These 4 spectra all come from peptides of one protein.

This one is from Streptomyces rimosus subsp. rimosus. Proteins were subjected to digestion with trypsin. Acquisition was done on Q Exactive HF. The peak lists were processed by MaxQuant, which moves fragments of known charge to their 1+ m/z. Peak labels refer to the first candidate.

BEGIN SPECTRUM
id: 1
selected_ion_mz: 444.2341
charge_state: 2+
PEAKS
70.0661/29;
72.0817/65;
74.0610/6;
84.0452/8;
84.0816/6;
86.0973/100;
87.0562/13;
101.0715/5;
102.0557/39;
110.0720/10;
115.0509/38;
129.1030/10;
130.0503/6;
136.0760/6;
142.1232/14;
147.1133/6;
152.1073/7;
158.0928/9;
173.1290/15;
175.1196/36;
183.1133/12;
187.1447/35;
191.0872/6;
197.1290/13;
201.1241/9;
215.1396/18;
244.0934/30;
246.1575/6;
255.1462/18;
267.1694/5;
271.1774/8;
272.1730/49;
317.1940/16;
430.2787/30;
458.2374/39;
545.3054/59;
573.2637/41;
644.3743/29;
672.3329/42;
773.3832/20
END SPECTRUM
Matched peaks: 175.1196 is y1, 246.1575 is y2, 317.1940 is y3, 430.2787 is y4, 545.3054 is y5, 644.3743 is y6, 115.0509 is b2, 244.0934 is b3, 158.0928 is y1-NH3, 87.0562 is a2, 72.0817 is imm V, 84.0452 is imm E-H2O, 86.0973 is imm L/I, 102.0557 is imm E
Best candidate: GGEVDLAAR (99%)

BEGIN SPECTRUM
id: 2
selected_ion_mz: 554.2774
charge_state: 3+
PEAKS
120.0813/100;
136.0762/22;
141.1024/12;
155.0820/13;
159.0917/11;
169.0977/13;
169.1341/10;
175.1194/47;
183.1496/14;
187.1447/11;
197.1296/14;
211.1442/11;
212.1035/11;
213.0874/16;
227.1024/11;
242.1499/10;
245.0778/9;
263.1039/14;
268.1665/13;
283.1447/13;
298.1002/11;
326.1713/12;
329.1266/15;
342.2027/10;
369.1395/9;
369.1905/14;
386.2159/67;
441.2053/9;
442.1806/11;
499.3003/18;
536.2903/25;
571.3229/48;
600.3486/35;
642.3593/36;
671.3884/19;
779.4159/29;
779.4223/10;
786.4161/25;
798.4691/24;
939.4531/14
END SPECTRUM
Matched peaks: 175.1194 is y1, 386.2159 is y3, 499.3003 is y4, 600.3486 is y5, 671.3884 is y6, 786.4161 is y7, 245.0778 is b2, 369.1905 is y3-NH3, 183.1496 is LP-CO internal, 211.1442 is LP internal, 212.1035 is PN internal, 242.1499 is LAG internal, 263.1039 is FD internal, 120.0813 is imm F
Best candidate: EDELAGLFDATLPNR (99%)

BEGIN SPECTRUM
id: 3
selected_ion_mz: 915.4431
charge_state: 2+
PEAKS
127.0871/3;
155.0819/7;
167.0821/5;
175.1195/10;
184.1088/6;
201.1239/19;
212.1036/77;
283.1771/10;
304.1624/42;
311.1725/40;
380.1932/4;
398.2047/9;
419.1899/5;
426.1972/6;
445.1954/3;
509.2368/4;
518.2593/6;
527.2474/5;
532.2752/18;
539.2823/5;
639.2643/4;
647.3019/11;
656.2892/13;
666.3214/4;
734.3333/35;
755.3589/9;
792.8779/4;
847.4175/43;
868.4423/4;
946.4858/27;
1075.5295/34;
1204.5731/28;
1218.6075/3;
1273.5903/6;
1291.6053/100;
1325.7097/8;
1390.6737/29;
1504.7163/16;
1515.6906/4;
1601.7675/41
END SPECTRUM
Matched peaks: 175.1195 is y1, 304.1624 is y2, 419.1899 is y3, 532.2752 is y4, 647.3019 is y5, 734.3333 is y6, 847.4175 is y7, 946.4858 is y8, 1075.5295 is y9, 1204.5731 is y10, 1291.6053 is y11, 1390.6737 is y12, 1504.7163 is y13, 1601.7675 is y14, 539.2823 is b5, 755.3589 is b7, 1273.5903 is y11-H2O, 792.8779 is y14-NH3++, 201.1239 is a2, 184.1088 is PN-CO internal, 212.1036 is PN internal, 311.1725 is PNV internal, 398.2047 is PNVS internal, 445.1954 is VSEE internal, 527.2474 is PNVSE internal, 656.2892 is PNVSEE internal
Best candidate: DIPNVSEEVLSDLDER (99%)

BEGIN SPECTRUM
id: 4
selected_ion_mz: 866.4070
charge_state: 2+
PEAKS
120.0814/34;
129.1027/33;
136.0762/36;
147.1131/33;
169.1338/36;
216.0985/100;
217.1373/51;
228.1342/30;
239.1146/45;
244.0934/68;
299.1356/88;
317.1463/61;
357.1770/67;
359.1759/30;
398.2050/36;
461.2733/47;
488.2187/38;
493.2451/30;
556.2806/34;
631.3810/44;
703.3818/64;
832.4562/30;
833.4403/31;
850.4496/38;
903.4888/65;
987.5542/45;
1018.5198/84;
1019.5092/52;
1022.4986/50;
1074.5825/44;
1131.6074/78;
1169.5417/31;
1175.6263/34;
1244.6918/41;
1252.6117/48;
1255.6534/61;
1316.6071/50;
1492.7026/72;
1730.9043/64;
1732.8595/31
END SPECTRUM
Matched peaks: 147.1131 is y1, 493.2451 is y4, 703.3818 is y6, 850.4496 is y7, 1022.4986 is y9, 1169.5417 is y10, 1316.6071 is y11, 216.0985 is b2, 317.1463 is b3, 129.1027 is y1-H2O, 1252.6117 is y11-CH4SO, 299.1356 is b3-H2O, 398.2050 is b4-H2O, 120.0814 is imm F
Best candidate: SQTVFM(ox)GDFPLMTNK (99%)

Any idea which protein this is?
DNA-directed RNA polymerase subunit beta (rpoB, A0ABY3Z409).

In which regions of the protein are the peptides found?
SQTVFMGDFPLMTNK (137-151), GGEVDLAAR (551-559), DIPNVSEEVLSDLDER (758-773), EDELAGLFDATLPNR (966-980).

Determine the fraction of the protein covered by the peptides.
55 of 1160 residues (5%).